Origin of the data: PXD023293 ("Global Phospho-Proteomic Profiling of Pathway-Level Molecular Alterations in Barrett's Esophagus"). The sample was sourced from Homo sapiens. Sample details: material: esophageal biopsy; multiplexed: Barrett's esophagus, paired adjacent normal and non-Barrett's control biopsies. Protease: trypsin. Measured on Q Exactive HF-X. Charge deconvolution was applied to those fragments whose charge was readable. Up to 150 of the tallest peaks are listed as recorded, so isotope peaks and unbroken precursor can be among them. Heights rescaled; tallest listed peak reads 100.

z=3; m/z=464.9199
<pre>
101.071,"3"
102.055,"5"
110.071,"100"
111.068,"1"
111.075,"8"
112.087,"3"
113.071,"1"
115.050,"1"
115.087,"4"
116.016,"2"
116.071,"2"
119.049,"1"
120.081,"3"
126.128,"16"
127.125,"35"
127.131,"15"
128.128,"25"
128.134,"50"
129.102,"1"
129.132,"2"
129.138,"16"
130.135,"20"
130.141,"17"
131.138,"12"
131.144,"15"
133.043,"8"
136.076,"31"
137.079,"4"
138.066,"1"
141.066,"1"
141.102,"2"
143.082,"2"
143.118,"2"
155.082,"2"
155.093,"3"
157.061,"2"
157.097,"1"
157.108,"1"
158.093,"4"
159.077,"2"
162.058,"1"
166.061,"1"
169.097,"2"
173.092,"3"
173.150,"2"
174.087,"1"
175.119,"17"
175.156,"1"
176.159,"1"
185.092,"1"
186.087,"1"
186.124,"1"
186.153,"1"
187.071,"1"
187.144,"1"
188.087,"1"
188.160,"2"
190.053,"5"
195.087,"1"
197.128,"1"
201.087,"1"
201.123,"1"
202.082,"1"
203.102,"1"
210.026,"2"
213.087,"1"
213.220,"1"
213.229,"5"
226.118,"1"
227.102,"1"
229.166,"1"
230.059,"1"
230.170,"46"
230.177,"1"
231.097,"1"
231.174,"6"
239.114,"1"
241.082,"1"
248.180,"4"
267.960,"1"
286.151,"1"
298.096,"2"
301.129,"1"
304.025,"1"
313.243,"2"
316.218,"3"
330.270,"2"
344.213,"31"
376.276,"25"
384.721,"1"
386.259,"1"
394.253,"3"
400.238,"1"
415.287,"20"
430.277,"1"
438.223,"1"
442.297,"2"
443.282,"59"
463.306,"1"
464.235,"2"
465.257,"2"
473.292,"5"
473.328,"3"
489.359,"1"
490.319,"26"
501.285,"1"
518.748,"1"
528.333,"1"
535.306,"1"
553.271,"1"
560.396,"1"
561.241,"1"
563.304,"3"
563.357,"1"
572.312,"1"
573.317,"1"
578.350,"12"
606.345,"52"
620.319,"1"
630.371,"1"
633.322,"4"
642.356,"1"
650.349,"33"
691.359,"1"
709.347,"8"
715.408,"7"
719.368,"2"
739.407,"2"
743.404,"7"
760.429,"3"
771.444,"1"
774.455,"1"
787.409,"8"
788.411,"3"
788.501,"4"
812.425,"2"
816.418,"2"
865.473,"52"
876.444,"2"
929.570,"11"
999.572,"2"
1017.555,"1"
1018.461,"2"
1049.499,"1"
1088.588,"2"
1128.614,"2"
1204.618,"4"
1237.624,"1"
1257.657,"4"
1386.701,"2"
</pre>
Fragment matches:
  376.276 y1+
  490.319 y2+
  650.349 y3+
  787.409 y4+
  344.213 b1+
  443.282 b2+
  606.345 b3+
  743.404 b4+
  473.292 y2-NH3+
  633.322 y3-NH3+
  316.218 a1+
  415.287 a2+
  578.350 a3+
  715.408 a4+
  298.096 internal-HC[Carbamidomethyl]
  301.129 internal-YH
  110.071 imm H
  133.043 imm C(cam)
  136.076 imm Y
  230.170 tag ion
  126.128 reporter ion
  127.125 reporter ion
  127.131 reporter ion
  128.128 reporter ion
  128.134 reporter ion
  129.132 reporter ion
  129.138 reporter ion
  130.135 reporter ion
  130.141 reporter ion
  131.138 reporter ion
  131.144 reporter ion
  111.075 imm H M+1
  137.079 imm Y M+1
  231.174 tag ion M+1
  788.411 y4+ M+1
Hits: {"[TMT6plex]-NVYHC[Carbamidomethyl]NK[TMT6plex]": "99%"}
PTMs: a TMT 6/10/11-plex tag on the N-terminus, carbamidomethylation on C5 and a TMT 6/10/11-plex tag on K7
Molecular formula: C55[13C]8H99N15[15N]2O16S
Theoretical neutral mass: 1391.7385 Da
Precursor mass error: -0.5 ppm
Matched intensity: 72%
Backbone bonds with an ion: 6 of 6
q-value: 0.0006
Protein match: Pogo transposable element with ZNF domain (POGZ, Q7Z3K3)
Protein's organism: Homo sapiens
Precursor neutral mass: 1391.738 Da